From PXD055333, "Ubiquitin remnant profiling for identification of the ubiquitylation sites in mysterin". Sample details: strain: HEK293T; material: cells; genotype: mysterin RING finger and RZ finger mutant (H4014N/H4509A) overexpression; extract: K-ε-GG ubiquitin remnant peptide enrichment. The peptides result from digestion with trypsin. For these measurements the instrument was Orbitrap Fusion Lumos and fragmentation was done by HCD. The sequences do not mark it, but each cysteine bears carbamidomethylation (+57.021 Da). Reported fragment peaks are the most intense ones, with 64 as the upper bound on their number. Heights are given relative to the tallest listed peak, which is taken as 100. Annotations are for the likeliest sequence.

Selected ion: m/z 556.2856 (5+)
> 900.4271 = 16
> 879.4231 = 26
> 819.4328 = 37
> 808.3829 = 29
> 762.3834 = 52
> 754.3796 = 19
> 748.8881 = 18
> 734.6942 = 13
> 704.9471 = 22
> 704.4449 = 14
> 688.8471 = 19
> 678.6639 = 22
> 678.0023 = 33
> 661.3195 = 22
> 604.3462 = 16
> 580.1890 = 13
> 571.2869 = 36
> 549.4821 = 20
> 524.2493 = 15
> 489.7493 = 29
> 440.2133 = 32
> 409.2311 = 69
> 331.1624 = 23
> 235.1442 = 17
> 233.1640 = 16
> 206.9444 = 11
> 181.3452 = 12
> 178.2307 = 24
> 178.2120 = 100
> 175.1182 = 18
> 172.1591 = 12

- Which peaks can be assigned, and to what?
  y(1)	175.1182
y(3)	409.2311
y(4)	524.2493
y(5)	661.3195
y(5)^2	331.1624
y(6)	808.3829
y(7)	879.4231
y(7)^2	440.2133
y(8)^2	489.7493
y(9)^2	571.2869
y(16)^3	678.0023
y(18)^3	754.3796
b(11)^2	688.8471
b(12)^2	762.3834

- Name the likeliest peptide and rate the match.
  {"KFLQTQDDRPFFLYVAFHDPHR": 0.99}

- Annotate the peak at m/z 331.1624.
  The ion y(5)^2 accounts for m/z 331.1624: the last 5 residues (HDPHR), charge 2+.

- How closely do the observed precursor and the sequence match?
  The calculated m/z is 556.2848, so the error is +1.5 ppm.